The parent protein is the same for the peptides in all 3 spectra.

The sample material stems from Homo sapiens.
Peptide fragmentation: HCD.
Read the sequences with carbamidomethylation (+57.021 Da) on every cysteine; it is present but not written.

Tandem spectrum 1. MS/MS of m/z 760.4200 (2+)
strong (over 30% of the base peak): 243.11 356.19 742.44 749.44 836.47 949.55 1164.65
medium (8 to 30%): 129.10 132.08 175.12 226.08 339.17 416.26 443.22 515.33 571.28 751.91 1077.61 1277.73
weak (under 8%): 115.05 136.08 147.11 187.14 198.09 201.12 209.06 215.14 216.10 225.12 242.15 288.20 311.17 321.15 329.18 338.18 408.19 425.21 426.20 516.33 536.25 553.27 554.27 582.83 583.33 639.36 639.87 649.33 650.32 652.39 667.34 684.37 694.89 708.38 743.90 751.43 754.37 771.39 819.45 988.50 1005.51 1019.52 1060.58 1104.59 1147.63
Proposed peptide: NQLSQLSPHVGALR (near certain, 99%)
Matched peaks: [(175.12, "y1"), (198.09, "int(SQ-H2O)"), (201.12, "int(LS)"), (216.10, "int(SQ)"), (226.08, "b2-NH3"), (242.15, "int(QL)"), (243.11, "b2"), (288.20, "y2"), (311.17, "int(QLS-H2O)"), (329.18, "int(QLS)"), (338.18, "b3-H2O"), (339.17, "b3-NH3"), (356.19, "b3"), (416.26, "y4"), (425.21, "b4-H2O"), (426.20, "b4-NH3"), (443.22, "b4"), (515.33, "y5"), (553.27, "b5-H2O"), (571.28, "b5"), (582.83, "y11 2+"), (583.33, "y11 2+ isotope"), (639.36, "y12 2+"), (652.39, "y6"), (667.34, "b6-NH3"), (684.37, "b6"), (694.89, "y13-NH3 2+"), (749.44, "y7"), (751.91, "prec-NH3 2+"), (754.37, "b7-NH3"), (771.39, "b7"), (819.45, "y8-NH3"), (836.47, "y8"), (949.55, "y9"), (1005.51, "b9"), (1060.58, "y10-NH3"), (1077.61, "y10"), (1104.59, "b10"), (1147.63, "y11-NH3"), (1164.65, "y11"), (1277.73, "y12")]

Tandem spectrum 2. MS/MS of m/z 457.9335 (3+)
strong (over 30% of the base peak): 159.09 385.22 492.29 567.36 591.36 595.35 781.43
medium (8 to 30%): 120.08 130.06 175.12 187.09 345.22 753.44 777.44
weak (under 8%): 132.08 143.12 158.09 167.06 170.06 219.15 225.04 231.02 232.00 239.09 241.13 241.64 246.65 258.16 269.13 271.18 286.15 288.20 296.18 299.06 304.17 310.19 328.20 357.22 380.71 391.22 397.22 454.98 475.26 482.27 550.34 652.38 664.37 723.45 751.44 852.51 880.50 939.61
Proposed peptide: REVPLWVFGLR (near certain, 99%)
Matched peaks: [(120.08, "imm F"), (158.09, "y1-NH3"), (159.09, "imm W"), (175.12, "y1"), (241.64, "b4 2+"), (246.65, "y4 2+"), (258.16, "a2"), (269.13, "b2-NH3"), (271.18, "y2-NH3"), (286.15, "b2"), (288.20, "y2"), (296.18, "y5 2+"), (304.17, "int(VFG)"), (328.20, "y3-NH3"), (345.22, "y3"), (357.22, "a3"), (380.71, "y6-NH3 2+"), (385.22, "b3"), (391.22, "b6 2+"), (397.22, "int(PLW)"), (475.26, "y4-NH3"), (482.27, "b4"), (492.29, "y4"), (567.36, "a5"), (591.36, "y5"), (595.35, "b5"), (753.44, "a6"), (777.44, "y6"), (781.43, "b6"), (852.51, "a7"), (880.50, "b7")]

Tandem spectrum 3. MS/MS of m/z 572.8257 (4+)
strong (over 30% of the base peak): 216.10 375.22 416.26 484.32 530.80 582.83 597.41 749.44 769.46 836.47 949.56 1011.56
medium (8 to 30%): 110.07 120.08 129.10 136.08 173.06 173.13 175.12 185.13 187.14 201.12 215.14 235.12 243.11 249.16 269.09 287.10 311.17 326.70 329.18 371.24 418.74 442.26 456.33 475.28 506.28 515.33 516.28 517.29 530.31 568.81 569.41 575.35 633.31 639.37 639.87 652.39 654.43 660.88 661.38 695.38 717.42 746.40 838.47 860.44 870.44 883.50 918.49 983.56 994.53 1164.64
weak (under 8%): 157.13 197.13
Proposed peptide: RTLLLGDNQLSQLSPHVGALR (near certain, 99%)
Matched peaks: [(110.07, "imm H"), (157.13, "int(AL-CO)"), (173.06, "int(GD)"), (173.13, "int(LS-CO)"), (175.12, "y1"), (185.13, "int(AL)"), (187.14, "int(TL-CO)"), (197.13, "int(TL-H2O)"), (201.12, "int(LS)"), (215.14, "int(TL)"), (216.10, "int(SQ)"), (235.12, "int(PH)"), (243.11, "int(NQ)"), (287.10, "int(GDN)"), (311.17, "int(QLS-H2O)"), (326.70, "y6 2+"), (329.18, "int(QLS)"), (371.24, "b3"), (375.22, "y7 2+"), (416.26, "y4"), (418.74, "y8 2+"), (456.33, "a4"), (475.28, "y9 2+"), (484.32, "b4"), (506.28, "b9 2+"), (515.33, "y5"), (530.31, "y10-H2O 2+"), (530.80, "y10-NH3 2+"), (569.41, "a5"), (582.83, "y11 2+"), (597.41, "b5"), (639.37, "y12 2+"), (639.87, "y12 2+ isotope"), (652.39, "y6"), (654.43, "b6"), (749.44, "y7"), (769.46, "b7"), (836.47, "y8"), (883.50, "b8"), (949.56, "y9"), (983.56, "a9"), (994.53, "b9-NH3"), (1011.56, "b9"), (1164.64, "y11")]

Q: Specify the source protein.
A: Volume-regulated anion channel subunit LRRC8E (LRRC8E, Q6NSJ5).

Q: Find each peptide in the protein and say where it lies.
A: REVPLWVFGLR (497-507), RTLLLGDNQLSQLSPHVGALR (725-745), NQLSQLSPHVGALR (732-745).

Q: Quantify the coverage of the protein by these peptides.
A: The peptides cover 32 of the 796 residues, i.e. 4%.